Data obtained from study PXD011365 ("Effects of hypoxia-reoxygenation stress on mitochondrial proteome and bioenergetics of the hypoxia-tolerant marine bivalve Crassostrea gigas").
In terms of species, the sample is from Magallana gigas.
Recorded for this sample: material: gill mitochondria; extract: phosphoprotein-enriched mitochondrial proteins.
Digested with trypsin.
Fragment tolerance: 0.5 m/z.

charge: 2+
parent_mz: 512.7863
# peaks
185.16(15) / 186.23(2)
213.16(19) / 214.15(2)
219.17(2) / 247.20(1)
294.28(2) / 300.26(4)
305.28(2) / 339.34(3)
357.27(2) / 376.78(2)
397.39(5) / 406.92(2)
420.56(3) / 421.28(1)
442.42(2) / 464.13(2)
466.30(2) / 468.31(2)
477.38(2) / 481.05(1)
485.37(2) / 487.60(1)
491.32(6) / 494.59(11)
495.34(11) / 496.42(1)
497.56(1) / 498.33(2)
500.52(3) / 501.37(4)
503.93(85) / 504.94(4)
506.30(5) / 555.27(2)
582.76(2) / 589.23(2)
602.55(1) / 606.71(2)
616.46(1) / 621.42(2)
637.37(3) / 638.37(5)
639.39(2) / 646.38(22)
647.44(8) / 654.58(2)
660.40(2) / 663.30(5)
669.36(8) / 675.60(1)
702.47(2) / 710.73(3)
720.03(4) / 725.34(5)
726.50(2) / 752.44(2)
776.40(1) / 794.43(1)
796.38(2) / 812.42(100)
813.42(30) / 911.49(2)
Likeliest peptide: LVSSFSVGTK
Match probability: 0.99
Mods: none
Calculated monoisotopic mass: 1023.5601 Da
Order taken from the database: S6-K10
Peaks accounted for: a2+ 185.16, b2+ 213.16, b3+ 300.26, y8++ 406.92, y5+ 491.32, precursor-H2O++ 503.93, a5+ 506.30, y6+ 638.37, y6+ isotope 639.39, y7+ 725.34, y7+ isotope 726.50, y8+ 812.42, y8+ isotope 813.42, y9+ 911.49